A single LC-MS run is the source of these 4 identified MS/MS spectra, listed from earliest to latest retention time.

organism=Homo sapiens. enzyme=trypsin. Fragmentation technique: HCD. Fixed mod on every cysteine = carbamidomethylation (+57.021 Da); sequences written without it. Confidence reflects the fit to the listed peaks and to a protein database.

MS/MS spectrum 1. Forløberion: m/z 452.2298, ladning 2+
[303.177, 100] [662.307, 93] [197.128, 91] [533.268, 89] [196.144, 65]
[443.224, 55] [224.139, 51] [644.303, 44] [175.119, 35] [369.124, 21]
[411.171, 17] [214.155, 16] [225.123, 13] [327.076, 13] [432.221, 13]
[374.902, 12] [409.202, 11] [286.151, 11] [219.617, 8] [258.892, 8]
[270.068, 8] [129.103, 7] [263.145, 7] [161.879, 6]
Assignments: 175.119 y1 +R | 303.177 y2 +Q | 432.221 y3 +E | 533.268 y4 +T | 662.307 y5 +E | 286.151 y2-NH3 | 644.303 y5-H2O | 224.139 b2-H2O | 225.123 b2-NH3 | 214.155 a2 | 443.224 parent-H2O 2+
Candidates:
1. QLETEQR, 98%
Molecular formula: C36H62N12O15
Species: Homo sapiens
Stretches of unproven order: Q1-L2

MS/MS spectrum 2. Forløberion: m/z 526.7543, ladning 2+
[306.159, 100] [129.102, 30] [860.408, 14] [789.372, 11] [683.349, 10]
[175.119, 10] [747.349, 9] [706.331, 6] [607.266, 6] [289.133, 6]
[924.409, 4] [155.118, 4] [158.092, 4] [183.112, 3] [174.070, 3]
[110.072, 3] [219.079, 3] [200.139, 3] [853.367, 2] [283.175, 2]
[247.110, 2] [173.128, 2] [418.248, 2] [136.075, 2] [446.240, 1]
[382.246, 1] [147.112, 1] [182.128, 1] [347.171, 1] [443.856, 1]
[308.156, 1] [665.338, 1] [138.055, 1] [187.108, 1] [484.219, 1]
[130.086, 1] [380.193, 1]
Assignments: 175.119 y1 +R | 306.159 y2 +M | 607.266 y4 +WD | 706.331 y5 +V | 853.367 y6 +M(ox) | 924.409 y7 +A | 200.139 b2 +KA | 347.171 b3 +M(ox) | 446.240 b4 +V | 747.349 b6 +WD | 158.092 y1-NH3 | 289.133 y2-NH3 | 789.372 y6-CH4SO | 860.408 y7-CH4SO | 182.128 b2-H2O | 183.112 b2-NH3 | 283.175 b3-CH4SO | 382.246 b4-CH4SO | 308.156 b5-NH3 2+ | 683.349 b6-CH4SO | 418.248 a4 | 219.079 AM(ox) internal | 247.110 M(ox)V internal
Candidates:
1. KAM(ox)VWDMR, 99%
Molecular formula: C45H73N13O12S2
Species: Homo sapiens
Stretches of unproven order: W5-D6

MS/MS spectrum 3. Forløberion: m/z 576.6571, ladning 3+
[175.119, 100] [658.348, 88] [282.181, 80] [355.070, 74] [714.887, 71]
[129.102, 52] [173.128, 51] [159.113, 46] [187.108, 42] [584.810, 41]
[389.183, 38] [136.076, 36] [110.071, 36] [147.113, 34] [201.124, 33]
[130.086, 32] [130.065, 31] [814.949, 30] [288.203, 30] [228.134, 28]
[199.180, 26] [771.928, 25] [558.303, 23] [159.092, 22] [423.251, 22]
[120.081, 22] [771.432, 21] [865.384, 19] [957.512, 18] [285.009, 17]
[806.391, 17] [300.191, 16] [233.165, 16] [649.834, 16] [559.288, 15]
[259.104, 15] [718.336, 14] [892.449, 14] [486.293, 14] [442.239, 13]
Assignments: 175.119 y1 +R | 288.203 y2 +L | 423.251 y7 2+ | 584.810 y10 2+ +GHE | 658.348 y11 2+ +F | 714.887 y12 2+ +L | 771.432 y13 2+ +I | 814.949 y14 2+ +S | 187.108 b2 +VS | 300.191 b3 +I | 442.239 b8 2+ | 957.512 y8-NH3 | 649.834 y11-NH3 2+ | 282.181 b3-H2O | 159.113 a2 | 173.128 SI-CO internal | 201.124 SI internal | 110.071 imm H | 120.081 imm F | 771.928 y13 2+ M+1
Candidates:
1. VSILFGHENRVSTLR, 99%
Molecular formula: C76H126N24O22
Species: Homo sapiens
Stretches of unproven order: G6-E8, N9-T13

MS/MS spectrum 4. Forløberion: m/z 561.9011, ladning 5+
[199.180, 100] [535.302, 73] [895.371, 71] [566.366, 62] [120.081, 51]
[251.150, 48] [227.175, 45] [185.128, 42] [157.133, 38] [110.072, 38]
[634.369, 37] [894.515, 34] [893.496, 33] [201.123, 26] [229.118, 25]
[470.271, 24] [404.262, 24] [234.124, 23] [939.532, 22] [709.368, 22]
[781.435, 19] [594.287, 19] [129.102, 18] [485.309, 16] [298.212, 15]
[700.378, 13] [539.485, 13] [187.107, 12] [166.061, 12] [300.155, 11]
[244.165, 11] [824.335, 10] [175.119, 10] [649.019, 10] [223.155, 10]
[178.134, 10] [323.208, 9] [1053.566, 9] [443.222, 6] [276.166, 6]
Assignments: 175.119 y1 +R | 276.166 y2 +T | 404.262 y3 +K | 535.302 y4 +M | 634.369 y5 +V | 781.435 y6 +F | 700.378 y18 3+ | 251.150 b2 +LH | 594.287 b5 +DVE | 223.155 a2 | 300.155 VAE internal | 110.072 imm H | 120.081 imm F
Candidates:
1. LHDVELHQVAERVEALGQFVMKTR, 90%
Molecular formula: C123H201N37O36S
Species: Homo sapiens
Stretches of unproven order: L1-H2, D3-E5, H7-Q18